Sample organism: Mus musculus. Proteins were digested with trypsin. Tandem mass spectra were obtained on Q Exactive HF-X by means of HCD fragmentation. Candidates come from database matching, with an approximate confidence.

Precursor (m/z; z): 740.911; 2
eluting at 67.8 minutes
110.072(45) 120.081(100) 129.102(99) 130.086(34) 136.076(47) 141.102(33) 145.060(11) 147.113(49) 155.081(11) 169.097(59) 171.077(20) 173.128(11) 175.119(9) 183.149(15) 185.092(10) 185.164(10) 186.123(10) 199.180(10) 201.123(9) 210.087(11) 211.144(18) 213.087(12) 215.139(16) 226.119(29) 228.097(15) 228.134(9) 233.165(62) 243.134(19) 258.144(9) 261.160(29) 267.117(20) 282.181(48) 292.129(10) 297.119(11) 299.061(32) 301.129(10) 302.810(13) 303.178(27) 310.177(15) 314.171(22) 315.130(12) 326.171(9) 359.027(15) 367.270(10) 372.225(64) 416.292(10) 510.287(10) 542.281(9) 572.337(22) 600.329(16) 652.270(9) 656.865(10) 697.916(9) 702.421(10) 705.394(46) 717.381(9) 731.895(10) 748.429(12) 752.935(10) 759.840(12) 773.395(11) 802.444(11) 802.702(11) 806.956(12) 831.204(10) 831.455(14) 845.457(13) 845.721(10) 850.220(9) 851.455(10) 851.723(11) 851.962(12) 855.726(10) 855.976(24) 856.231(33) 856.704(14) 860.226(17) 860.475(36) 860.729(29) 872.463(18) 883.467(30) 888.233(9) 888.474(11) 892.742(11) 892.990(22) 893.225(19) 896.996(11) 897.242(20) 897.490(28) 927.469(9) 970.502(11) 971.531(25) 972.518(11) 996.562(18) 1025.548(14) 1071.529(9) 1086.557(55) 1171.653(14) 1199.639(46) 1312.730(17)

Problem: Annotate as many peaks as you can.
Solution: 147.113 [y1 +K], 310.177 [y2 +Y], 773.395 [y6], 872.463 [y7 +V], 971.531 [y8 +V], 1086.557 [y9 +D], 1199.639 [y10 +I], 600.329 [y10^2], 1312.730 [y11 +I], 656.865 [y11^2], 705.394 [y12^2 +P], 169.097 [b2 +AP], 282.181 [b3 +I], 1171.653 [b11], 129.102 [y1-H2O], 130.086 [y1-NH3], 141.102 [a2], 314.171 [int. DVV], 136.076 [Y immonium]

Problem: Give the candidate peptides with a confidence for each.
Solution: APIIDVVRSGYYK, probability 0.99

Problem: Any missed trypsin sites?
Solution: Yes, 1; the enzyme did not cut after R8.

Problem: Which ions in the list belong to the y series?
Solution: y1, y2, y6, y7, y8, y9, y10, y11 and y12.

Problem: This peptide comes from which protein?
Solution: Large ribosomal subunit protein uL15 (Rpl27a, P14115), residues 98 to 110.

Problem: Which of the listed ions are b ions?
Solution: b2, b3 and b11.